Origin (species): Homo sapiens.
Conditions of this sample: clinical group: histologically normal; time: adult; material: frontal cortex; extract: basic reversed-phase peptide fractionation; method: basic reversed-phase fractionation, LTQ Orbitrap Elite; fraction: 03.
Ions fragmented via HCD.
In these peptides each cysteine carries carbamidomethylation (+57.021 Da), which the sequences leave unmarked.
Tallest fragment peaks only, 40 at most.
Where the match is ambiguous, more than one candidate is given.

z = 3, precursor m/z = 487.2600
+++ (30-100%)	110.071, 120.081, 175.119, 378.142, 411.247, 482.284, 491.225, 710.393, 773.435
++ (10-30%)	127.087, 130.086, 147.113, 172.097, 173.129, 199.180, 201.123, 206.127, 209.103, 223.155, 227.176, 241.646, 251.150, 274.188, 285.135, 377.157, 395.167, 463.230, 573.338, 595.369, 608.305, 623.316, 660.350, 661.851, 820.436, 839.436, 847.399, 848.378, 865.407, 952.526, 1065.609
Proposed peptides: {"QEHLLEDIAHVR": "99%"}
Modifications: none
Molecular formula: C63H102N20O20
Share of listed intensity explained: 68%
Bond coverage: 9 of 11
Protein match: Neurofilament heavy polypeptide (NEFH, P12036)
Position in protein: 171-182
Taxon: Homo sapiens
Precursor neutral mass: 1458.758 Da
Residues the ladder does not order: Q1-H3
Ions assigned: imm(H) at 110.071, y1 at 175.119, LL-28 internal at 199.180, y3(2+) at 206.127, AH internal at 209.103, HL-28 internal at 223.155, LL internal at 227.176, y4(2+) at 241.646, HL internal at 251.150, y2 at 274.188, b3-18 at 377.157, b3-17 at 378.142, b3 at 395.167, y3 at 411.247, y4 at 482.284, b4-17 at 491.225, y5 at 595.369, y6 at 710.393, y7 at 839.436, b7-18 at 847.399, b7-17 at 848.378, b7 at 865.407, y8 at 952.526, y9 at 1065.609